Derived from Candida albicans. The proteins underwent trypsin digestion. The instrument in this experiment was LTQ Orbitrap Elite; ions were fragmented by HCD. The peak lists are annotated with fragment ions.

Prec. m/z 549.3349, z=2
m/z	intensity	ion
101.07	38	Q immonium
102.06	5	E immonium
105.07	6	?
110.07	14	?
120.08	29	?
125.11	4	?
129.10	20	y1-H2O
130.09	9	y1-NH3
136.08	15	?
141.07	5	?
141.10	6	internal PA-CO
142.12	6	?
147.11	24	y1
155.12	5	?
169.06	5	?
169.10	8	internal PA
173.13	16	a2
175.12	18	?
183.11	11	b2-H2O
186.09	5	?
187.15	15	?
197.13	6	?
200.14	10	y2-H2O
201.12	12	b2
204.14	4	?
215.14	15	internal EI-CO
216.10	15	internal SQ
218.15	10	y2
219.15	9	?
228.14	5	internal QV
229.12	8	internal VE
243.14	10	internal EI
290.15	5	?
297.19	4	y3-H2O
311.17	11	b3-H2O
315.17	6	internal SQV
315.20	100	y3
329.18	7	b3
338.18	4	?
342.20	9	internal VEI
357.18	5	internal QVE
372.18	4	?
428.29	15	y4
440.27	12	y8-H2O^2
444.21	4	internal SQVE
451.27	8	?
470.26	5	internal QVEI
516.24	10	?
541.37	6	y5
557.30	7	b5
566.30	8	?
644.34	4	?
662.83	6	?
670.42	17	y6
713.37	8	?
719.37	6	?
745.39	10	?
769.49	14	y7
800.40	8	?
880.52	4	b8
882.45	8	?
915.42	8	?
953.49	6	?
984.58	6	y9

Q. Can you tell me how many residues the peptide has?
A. Residue count: 10.

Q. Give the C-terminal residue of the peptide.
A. Lysine, K.

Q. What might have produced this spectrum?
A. LSQVEIIPAK
Probability: 99%